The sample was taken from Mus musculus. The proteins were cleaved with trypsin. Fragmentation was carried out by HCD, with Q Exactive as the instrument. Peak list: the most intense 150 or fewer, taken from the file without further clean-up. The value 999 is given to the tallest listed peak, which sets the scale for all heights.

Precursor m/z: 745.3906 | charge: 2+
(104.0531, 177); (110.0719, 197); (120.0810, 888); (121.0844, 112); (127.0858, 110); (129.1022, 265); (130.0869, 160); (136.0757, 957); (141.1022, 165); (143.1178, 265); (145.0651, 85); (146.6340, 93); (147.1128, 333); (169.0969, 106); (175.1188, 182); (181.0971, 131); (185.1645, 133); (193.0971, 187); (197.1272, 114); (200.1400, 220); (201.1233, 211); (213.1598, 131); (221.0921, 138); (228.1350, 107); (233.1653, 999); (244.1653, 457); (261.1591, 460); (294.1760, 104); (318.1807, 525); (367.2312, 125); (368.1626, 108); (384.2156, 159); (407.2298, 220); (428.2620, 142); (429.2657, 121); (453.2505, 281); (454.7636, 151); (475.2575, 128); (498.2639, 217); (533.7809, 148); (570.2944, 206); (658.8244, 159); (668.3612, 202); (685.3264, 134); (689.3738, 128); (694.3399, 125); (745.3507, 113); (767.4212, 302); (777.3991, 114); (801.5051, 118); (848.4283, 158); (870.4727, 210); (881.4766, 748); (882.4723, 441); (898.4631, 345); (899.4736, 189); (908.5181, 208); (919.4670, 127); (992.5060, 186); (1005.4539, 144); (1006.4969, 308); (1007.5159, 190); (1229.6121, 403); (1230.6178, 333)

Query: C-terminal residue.
Lysine, written K.

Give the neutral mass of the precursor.
1488.767 Da, calculated as (m/z − 1.00728) × 2.

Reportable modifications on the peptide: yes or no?
No modifications to list.

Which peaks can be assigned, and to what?
y1 +K 147.1128; y2 +P 244.1653; y3 +Y 407.2298; y4 +Y 570.2944; y7 +PTI 881.4766; y10 +GYQ 1229.6121; b2 +LF 261.1591; b3 +G 318.1807; y1-H2O 129.1022; y1-NH3 130.0869; y8-NH3 992.5060; a2 233.1653; internal GY-CO 193.0971; internal GY 221.0921; internal FGY 368.1626; internal PTIY 475.2575; Imm-F 120.0810; Imm-Y 136.0757; Imm-F 13C 121.0844; y7 13C 882.4723; y10 13C 1230.6178

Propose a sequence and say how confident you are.
LFGYQPTIYYPK (confidence 0.99)

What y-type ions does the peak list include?
y1, y2, y3, y4, y7 and y10.